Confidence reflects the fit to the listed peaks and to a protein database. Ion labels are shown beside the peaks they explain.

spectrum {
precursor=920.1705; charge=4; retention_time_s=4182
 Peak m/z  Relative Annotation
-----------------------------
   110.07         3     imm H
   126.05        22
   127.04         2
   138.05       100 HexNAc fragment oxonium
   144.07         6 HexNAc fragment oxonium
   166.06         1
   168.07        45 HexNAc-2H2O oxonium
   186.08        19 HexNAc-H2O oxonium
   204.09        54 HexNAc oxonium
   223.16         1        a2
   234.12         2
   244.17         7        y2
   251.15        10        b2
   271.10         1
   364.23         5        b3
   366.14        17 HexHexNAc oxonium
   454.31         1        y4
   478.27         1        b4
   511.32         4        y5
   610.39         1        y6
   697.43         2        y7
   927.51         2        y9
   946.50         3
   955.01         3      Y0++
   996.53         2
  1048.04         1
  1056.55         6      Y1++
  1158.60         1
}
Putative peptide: LHINYNNLTESVGPLPK with an N-glycan of about 1769 Da, composition not settled
Conf.: 90%

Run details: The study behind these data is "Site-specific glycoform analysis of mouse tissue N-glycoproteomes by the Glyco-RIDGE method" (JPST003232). This one is from Mus musculus. Sample conditions: material: stomach. The peptides come from proteins digested with trypsin. Spectrometer: LTQ Orbitrap Velos.